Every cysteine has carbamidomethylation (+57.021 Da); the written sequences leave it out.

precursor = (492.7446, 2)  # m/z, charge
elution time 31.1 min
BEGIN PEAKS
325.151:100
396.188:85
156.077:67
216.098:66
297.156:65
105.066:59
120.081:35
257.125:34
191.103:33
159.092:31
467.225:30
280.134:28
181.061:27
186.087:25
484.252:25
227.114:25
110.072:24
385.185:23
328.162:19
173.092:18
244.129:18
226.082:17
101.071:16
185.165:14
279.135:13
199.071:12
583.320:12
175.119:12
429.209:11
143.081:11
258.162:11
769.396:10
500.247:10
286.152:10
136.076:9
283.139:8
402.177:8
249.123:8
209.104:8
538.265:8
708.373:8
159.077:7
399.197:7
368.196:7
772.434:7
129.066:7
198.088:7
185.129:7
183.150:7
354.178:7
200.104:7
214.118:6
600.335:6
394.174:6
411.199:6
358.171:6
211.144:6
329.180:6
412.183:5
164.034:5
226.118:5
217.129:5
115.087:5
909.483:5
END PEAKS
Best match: (pyro)-QNVAAAGQATA (0.90)
PTMs: cyclisation to pyroglutamate on the N-terminus
Elemental formula: C40H65N13O16
Bond coverage: 6 of 10
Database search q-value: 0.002
Precursor neutral mass: 983.475 Da
Peak labels: 101.07 immonium Q, 173.09 y2-H2O, 191.10 y2, 198.09 a2, 200.10 int. AAG, 214.12 int. AAA, 226.08 b2, 244.13 y3-H2O, 257.13 int. AGQ, 297.16 a3, 325.15 b3, 328.16 int. AAGQ, 358.17 int. GQAT, 368.20 a4, 396.19 b4, 429.21 y5-H2O, 467.23 b5, 500.25 y6-H2O, 538.27 b6

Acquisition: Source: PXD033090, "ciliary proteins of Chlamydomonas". The sample was obtained from Chlamydomonas reinhardtii. Experimental condition: strain: 21gr (CC-1690, mt+); genotype: wild type; material: cilia. The protease here was trypsin. Instrument used: Q Exactive HF. Fragmentation used: HCD.